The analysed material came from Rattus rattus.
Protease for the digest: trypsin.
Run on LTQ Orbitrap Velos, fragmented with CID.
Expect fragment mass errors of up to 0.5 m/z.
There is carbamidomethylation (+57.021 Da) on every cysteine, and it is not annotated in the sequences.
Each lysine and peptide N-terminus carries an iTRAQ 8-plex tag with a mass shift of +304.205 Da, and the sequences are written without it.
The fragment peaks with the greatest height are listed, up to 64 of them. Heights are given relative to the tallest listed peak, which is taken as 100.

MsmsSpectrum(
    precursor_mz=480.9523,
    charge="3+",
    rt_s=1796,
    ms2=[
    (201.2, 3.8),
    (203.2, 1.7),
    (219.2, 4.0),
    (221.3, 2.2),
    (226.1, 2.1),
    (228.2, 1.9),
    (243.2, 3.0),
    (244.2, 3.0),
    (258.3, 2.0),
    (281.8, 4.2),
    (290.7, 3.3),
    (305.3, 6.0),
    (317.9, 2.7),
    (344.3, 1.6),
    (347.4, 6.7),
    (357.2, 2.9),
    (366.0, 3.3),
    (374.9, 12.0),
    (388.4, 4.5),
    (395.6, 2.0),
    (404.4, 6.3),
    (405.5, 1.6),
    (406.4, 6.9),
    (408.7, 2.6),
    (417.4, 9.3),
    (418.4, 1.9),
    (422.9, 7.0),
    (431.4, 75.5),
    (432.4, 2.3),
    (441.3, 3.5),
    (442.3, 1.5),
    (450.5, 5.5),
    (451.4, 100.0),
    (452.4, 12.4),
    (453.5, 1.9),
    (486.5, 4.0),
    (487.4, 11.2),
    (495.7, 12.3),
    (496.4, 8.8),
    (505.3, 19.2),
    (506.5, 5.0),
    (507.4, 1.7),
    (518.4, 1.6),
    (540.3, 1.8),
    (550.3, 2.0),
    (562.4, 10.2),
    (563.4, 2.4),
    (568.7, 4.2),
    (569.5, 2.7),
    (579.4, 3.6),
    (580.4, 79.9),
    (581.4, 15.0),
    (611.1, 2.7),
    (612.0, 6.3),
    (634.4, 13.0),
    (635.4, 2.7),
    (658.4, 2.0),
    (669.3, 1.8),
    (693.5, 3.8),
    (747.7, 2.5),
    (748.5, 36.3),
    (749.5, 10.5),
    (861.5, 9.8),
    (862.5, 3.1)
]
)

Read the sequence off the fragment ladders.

The neutral mass calculated from the precursor m/z 480.9523 and charge 3+ is 1439.835 Da.

Stepping through the y ions from the C-terminus, beginning from water plus a proton (19.018):
y1 451.4: +432.4 = K(+304.21)
y2 580.4: +129.0 = E
y3 693.5: +113.1 = L/I
What is left from the last y ion to MH+: 747.3 = an unread stretch

The b-ion series, read from the N-terminus, with a start of 1.007 (one proton):
b1 406.4: +405.4 = T with the terminal +304.21
b2 505.3: +98.9 = V
b3 634.4: +129.1 = E
b4 748.5: +114.1 = N
b5 861.5: +113.0 = L/I
Subtracting water and the last b ion from MH+: 561.3 = a gap, perhaps E + K(+304.21)

Calculated mass 1439.845 Da; matched peptide TVENLEK. Caveat: nothing in these steps tells L from I.

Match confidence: confident
Assigned peaks:
| m/z | ion |
|---|---|
| 451.4 | y1 |
| 580.4 | y2 |
| 431.4 | b5++ |
| 748.5 | b4 |
| 505.3 | b2 |
| 581.4 | y2 isotope |
| 634.4 | b3 |
| 452.4 | y1 isotope |
| 495.7 | b6++ |
| 374.9 | b4++ |
| 487.4 | b2-H2O |
| 749.5 | b4 isotope |
| 562.4 | y2-H2O |
| 861.5 | b5 |
| 406.4 | b1 |
| 404.4 | y4++ |
| 506.5 | b2 isotope |
| 693.5 | y3 |
| 290.7 | y2++ |
| 862.5 | b5 isotope |
| 635.4 | b3 isotope |
| 226.1 | y1++ |